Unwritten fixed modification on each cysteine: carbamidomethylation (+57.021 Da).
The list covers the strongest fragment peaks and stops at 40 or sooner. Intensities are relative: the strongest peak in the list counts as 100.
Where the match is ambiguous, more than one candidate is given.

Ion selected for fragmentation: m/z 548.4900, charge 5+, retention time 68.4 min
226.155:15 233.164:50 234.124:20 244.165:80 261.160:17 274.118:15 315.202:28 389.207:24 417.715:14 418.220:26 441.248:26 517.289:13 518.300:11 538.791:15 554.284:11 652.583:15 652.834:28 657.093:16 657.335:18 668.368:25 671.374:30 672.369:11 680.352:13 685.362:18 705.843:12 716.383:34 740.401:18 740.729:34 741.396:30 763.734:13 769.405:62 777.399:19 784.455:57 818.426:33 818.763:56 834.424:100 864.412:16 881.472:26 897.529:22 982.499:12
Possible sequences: {"IGNFSTDIKDSKAYYHLLEQVAPK at M+1": "65%", "IGN[Deamidated]FSTDIKDSKAYYHLLEQVAPK": "25%"}
Organism: Homo sapiens
Explained peaks (top candidate): 244.165: y2, 769.405: y20+++, 784.455: y7, 818.763: y21+++ isotope, 716.383: y12++, 740.729: y19+++ isotope, 818.426: y21+++, 671.374: y6, 315.202: y3, 668.368: y17+++, 897.529: y8, 740.401: y19+++, 226.155: y2-H2O, 680.352: b13-H2O++

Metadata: The sample was taken from Homo sapiens. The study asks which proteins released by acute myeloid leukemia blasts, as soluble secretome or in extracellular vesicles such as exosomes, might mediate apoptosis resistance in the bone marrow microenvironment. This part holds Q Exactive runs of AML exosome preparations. Experimental condition: material: exosomes (extracellular vesicles) from AML blasts; clinical group: acute myeloid leukemia; method: LC-MS/MS, Q Exactive. Protease used: trypsin. Fragmentation mode: HCD.